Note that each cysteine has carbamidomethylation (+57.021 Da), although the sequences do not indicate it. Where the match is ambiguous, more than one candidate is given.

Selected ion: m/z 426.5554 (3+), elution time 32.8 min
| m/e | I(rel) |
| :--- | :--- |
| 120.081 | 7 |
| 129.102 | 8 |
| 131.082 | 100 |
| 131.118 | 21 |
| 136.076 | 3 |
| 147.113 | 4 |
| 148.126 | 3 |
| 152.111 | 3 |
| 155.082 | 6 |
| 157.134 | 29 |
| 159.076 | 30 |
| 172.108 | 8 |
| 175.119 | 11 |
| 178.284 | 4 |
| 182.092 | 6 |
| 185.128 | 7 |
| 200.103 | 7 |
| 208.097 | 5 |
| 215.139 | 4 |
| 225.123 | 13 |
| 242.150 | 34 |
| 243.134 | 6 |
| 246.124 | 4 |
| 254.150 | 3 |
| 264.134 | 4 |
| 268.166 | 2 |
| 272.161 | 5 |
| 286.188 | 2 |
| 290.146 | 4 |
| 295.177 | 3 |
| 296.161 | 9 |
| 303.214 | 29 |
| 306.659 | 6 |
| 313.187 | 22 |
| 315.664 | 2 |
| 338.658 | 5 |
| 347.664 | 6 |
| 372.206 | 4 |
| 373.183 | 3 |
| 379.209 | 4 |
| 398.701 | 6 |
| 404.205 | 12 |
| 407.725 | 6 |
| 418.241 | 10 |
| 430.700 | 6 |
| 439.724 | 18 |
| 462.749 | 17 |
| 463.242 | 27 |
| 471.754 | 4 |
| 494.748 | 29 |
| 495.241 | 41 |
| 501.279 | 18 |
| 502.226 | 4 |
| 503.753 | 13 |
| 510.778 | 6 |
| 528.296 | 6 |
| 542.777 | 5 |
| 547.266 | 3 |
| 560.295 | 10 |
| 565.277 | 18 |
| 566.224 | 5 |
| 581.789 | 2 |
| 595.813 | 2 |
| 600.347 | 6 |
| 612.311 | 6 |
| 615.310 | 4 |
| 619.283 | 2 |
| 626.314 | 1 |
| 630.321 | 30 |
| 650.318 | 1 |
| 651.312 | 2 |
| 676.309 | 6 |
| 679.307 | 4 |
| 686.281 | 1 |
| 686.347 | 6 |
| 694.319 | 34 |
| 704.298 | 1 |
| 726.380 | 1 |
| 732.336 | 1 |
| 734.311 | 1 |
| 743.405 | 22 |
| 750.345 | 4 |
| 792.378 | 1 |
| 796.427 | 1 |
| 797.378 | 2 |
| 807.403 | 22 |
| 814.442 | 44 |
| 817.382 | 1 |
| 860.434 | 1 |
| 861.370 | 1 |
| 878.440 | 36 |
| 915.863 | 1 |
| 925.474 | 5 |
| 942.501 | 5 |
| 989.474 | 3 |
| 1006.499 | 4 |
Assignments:
147.11,y(1) +K
303.21,y(2) +R
152.11,y(2)++
418.24,y(3) +D
565.28,y(4) +M[Oxidation]
694.32,y(5) +E
347.66,y(5)++
807.40,y(6) +L
404.21,y(6)++
878.44,y(7) +A
439.72,y(7)++
1006.50,y(8) +Q
503.75,y(8)++
560.30,y(9)++ +L
595.81,y(10)++ +A
159.08,b(2) +SA
272.16,b(3) +L
129.10,y(1)-H2O
286.19,y(2)-NH3
501.28,y(4)-CH4SO
547.27,y(4)-H2O
630.32,y(5)-CH4SO
676.31,y(5)-H2O
315.66,y(5)-CH4SO++
338.66,y(5)-H2O++
743.41,y(6)-CH4SO
372.21,y(6)-CH4SO++
814.44,y(7)-CH4SO
407.73,y(7)-CH4SO++
942.50,y(8)-CH4SO
989.47,y(8)-NH3
471.75,y(8)-CH4SO++
494.75,y(8)-H2O++
495.24,y(8)-NH3++
528.30,y(9)-CH4SO++
254.15,b(3)-H2O
131.08,a(2)
157.13,int. AL-CO
172.11,int. QA-CO
185.13,int. AL
200.10,int. QA
215.14,int. LE-CO
225.12,int. LE-H2O
242.15,int. LQ
243.13,int. LE
313.19,int. ALQ
Peptide call: SALQALEM[Oxidation]DRK, 0.99
Mods: oxidation on M8
Chemical formula: C52H92N16O19S
Share of listed intensity explained: 75%
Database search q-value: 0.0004
Protein: Spliceosome associated factor 3, U4/U6 recycling protein (SART3, Q15020)
Residues: 758-768
Residues the ladder does not order: none

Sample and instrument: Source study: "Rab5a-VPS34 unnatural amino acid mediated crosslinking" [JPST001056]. Sample: Homo sapiens. Sample conditions: material: SDS-PAGE gel band of crosslinked product (~126 kDa); treatment: crosslinking with Rab5a(Q79L)-GTP carrying BrCO6K at position 84; crosslinking partner: VPS34 complex II. Cleaved with trypsin. Instrument used: Orbitrap Fusion Lumos.